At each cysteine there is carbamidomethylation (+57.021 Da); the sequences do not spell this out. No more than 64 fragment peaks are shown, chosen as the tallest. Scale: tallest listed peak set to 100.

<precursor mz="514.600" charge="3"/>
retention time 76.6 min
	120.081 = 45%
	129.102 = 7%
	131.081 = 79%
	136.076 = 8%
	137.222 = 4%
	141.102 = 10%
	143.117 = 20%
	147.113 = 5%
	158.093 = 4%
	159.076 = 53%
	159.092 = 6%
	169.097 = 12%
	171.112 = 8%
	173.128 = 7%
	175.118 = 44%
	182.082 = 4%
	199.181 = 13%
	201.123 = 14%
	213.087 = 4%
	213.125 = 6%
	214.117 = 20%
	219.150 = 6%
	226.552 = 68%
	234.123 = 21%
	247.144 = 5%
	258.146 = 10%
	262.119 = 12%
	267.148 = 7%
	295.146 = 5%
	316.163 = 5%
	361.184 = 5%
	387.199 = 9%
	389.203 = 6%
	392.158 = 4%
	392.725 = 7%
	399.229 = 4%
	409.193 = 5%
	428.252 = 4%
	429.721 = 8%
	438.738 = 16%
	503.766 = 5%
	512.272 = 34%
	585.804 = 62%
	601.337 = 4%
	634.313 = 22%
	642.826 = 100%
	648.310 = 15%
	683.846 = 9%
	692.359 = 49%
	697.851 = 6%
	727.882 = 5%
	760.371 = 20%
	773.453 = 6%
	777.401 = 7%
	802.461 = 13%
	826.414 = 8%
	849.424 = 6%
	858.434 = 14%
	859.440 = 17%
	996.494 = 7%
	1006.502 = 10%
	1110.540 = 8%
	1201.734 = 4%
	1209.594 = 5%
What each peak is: y10^2 (642.826); a2 (131.081); y9^2 (585.804); b2 (159.076); y11^2 (692.359); Imm-F (120.081); y1 (175.118); y8^2 (512.272); y10-17^2 (634.313); int(NF-28) (234.123); y6-17 (760.371); int(AV-28) (143.117); int(VN) (214.117); y7-17 (859.440); y7^2 (438.738); b6-18 (648.310); int(NF) (262.119); y8-17 (1006.502); b3 (258.146); y3 (387.199); y11-17^2 (683.846); int(AV) (171.112); y6 (777.401); int(FF-28) (267.148); int(FV-28) (219.150); y6^2 (389.203); int(FF) (295.146); y12^2 (727.882); int(VNF) (361.184); int(FV) (247.144); y1-17 (158.093); int(PD) (213.087)
Top candidate: SAVNFFVSFRPDR
Estimated confidence: 0.99
PTMs: none
Molecular formula: C71H104N20O19
Monoisotopic mass: 1540.7787 Da
Matched intensity: 72%
Backbone bonds with an ion: 9 of 12
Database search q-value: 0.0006
Protein's organism: Fervidobacterium changbaicum
Measured neutral mass: 1540.778 Da
Order not fixed by the main ion series: S8-R10, P11-D12

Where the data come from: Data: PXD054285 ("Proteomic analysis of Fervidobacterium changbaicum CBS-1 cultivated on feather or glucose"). Sample source (organism): Fervidobacterium changbaicum. Cleavage enzyme: trypsin. These spectra were measured on Orbitrap Exploris 480.